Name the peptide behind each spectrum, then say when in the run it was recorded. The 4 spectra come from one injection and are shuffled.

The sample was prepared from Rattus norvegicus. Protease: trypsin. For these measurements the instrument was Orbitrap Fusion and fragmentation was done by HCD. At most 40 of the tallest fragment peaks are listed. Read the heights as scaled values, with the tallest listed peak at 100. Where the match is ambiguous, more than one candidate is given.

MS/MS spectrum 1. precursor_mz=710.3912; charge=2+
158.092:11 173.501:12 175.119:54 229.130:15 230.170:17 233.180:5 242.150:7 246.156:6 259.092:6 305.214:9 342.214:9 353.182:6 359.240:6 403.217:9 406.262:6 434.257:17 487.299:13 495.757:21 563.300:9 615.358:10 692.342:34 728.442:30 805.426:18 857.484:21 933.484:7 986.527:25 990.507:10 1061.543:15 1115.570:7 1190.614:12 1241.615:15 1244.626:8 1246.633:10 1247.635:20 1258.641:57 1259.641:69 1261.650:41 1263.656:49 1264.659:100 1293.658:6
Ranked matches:
1) (+304.21)-EEELQGALAR (almost certain, 99%)
Peaks accounted for: 158.092 (y(1)-NH3), 175.119 (y(1)), 229.130 (y(2)-NH3), 242.150 (internal-GAL), 246.156 (y(2)), 305.214 (intact tag), 342.214 (y(3)-NH3), 359.240 (y(3)), 406.262 (a(1)), 434.257 (b(1)), 487.299 (y(5)), 563.300 (b(2)), 615.358 (y(6)), 692.342 (b(3)), 728.442 (y(7)), 805.426 (b(4)), 857.484 (y(8)), 933.484 (b(5)), 986.527 (y(9)), 990.507 (b(6)), 1061.543 (b(7))
Recorded at 40.0 min

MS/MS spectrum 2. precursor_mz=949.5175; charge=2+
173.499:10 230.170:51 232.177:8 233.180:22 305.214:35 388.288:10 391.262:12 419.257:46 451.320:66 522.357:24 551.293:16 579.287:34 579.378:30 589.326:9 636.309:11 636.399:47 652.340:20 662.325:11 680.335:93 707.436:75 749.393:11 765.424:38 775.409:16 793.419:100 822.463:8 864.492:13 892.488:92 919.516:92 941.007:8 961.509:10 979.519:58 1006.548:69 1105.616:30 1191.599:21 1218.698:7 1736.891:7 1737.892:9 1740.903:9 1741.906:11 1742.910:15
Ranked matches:
1) (+304.21)-NC(+57.02)TIVSPDAGGAK(+304.21) (almost certain, 99%)
Peaks accounted for: 305.214 (intact tag), 391.262 (a(1)), 419.257 (b(1)), 451.320 (y(1)), 522.357 (y(2)), 551.293 (a(2)), 579.287 (b(2)), 579.378 (y(3)), 636.399 (y(4)), 652.340 (a(3)), 662.325 (b(3)-H2O), 680.335 (b(3)), 707.436 (y(5)), 765.424 (a(4)), 775.409 (b(4)-H2O), 793.419 (b(4)), 822.463 (y(6)), 864.492 (a(5)), 892.488 (b(5)), 919.516 (y(7)), 941.007 (p-NH3 2+), 961.509 (b(6)-H2O), 979.519 (b(6)), 1006.548 (y(8)), 1105.616 (y(9)), 1191.599 (b(8)), 1218.698 (y(10))
Recorded at 35.7 min

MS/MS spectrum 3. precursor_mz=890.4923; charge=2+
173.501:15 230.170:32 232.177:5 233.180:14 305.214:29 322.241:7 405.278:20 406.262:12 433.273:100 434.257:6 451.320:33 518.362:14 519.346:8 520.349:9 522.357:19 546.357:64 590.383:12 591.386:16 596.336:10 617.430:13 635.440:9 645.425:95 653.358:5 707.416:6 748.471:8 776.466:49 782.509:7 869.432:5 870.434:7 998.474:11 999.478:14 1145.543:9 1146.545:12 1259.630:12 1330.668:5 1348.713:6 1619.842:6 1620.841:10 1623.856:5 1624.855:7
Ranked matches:
1) (+304.21)-QYGSEEFLAK(+304.21) (almost certain, 99%)
Peaks accounted for: 305.214 (intact tag), 405.278 (a(1)), 433.273 (b(1)), 451.320 (y(1)), 522.357 (y(2)), 596.336 (b(2)), 617.430 (y(3)-H2O), 635.440 (y(3)), 653.358 (b(3)), 782.509 (y(4)), 869.432 (b(5)), 998.474 (b(6)), 1145.543 (b(7)), 1146.545 (b(7) iso1)
Recorded at 57.2 min

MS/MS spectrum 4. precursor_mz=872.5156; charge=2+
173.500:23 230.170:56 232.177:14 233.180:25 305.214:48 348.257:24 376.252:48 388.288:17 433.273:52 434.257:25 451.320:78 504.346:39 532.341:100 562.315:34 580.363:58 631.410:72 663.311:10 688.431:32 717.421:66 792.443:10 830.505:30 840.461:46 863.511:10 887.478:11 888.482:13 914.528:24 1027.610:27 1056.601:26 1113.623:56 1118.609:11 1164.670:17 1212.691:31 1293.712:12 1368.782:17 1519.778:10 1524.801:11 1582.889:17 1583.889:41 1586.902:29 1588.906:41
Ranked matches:
1) (+304.21)-AGVVGPELHEK(+304.21) (almost certain, 99%)
Peaks accounted for: 305.214 (intact tag), 348.257 (a(1)), 376.252 (b(1)), 433.273 (b(2)), 451.320 (y(1)), 504.346 (a(3)), 532.341 (b(3)), 580.363 (y(2)), 631.410 (b(4)), 688.431 (b(5)), 717.421 (y(3)), 830.505 (y(4)), 863.511 (p-H2O 2+), 914.528 (b(7)), 1027.610 (b(8)), 1056.601 (y(6)), 1113.623 (y(7)), 1164.670 (b(9)), 1212.691 (y(8)), 1293.712 (b(10)), 1368.782 (y(10))
Recorded at 37.3 min